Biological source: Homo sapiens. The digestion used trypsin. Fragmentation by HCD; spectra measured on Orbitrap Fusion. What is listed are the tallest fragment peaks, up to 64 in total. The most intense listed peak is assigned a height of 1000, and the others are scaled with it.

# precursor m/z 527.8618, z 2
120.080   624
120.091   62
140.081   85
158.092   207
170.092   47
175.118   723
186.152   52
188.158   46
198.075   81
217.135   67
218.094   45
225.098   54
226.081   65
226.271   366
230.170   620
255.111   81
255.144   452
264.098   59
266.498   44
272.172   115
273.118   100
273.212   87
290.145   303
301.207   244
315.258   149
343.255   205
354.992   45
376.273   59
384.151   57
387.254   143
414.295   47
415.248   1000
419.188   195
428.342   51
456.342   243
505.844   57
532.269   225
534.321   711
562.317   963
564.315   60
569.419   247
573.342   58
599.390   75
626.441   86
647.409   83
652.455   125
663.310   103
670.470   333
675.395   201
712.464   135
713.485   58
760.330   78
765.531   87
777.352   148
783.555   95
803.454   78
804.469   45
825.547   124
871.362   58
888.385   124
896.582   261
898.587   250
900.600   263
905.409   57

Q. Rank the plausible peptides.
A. [TMT6plex]-LLLTLPR (prob. 95%)

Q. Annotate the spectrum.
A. 175.118 -> y1, 272.172 -> y2, 599.390 -> y5, 712.464 -> y6, 343.255 -> b1, 456.342 -> b2, 569.419 -> b3, 670.470 -> b4, 783.555 -> b5, 158.092 -> y1-NH3, 255.144 -> y2-NH3, 652.455 -> b4-H2O, 765.531 -> b5-H2O, 315.258 -> a1, 428.342 -> a2, 230.170 -> tag ion

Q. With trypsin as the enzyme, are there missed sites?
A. It has none.

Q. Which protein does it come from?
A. WD repeat-containing protein 47 (WDR47, O94967), residues 139 to 145; it is shared, with other genes numbering 1.

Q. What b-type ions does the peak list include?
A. b1, b2, b3, b4 and b5.

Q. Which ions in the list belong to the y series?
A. y1, y2, y5 and y6.